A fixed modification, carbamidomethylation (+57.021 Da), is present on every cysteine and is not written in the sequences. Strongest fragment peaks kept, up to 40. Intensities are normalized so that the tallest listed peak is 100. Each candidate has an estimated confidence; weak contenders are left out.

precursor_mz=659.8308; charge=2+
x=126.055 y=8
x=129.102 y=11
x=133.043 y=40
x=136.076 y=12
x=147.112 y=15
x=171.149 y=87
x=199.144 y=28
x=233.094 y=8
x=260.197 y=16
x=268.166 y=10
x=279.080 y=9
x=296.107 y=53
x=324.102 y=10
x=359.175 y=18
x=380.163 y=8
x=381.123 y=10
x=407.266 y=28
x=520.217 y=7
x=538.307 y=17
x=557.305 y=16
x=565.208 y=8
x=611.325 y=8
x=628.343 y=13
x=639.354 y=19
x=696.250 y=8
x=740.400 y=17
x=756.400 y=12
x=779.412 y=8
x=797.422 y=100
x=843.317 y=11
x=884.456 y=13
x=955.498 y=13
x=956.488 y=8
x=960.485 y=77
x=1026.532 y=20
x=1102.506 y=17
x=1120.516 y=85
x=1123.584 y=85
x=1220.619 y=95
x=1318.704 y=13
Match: VVCYGTTMFLK - confident
PTMs: only the fixed ones | Precursor mass error: +0.7 ppm | Explained intensity: 66%
Interpreted peaks: y1-H2O = 129.102, imm. C(cam) = 133.043, imm. Y = 136.076, y1 = 147.112, a2 = 171.149, b2 = 199.144, int(TM) = 233.094, y2 = 260.197, int(CY-CO) = 296.107, int(CY) = 324.102, b3 = 359.175, int(TMF) = 380.163, int(CYG) = 381.123, y3 = 407.266, y4 = 538.307, y5 = 639.354, y6 = 740.400, y7-H2O = 779.412, y7 = 797.422, y8 = 960.485, y9-H2O = 1102.506, y9 = 1120.516

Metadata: Conditions of this sample: organism: Cuerna striata; material: spermatostyles (pooled from several males); extract: SDS-PAGE gel slice, in-gel tryptic digest; fraction: gel slice 2. The digestion used trypsin. Which instrument? Orbitrap Fusion Lumos.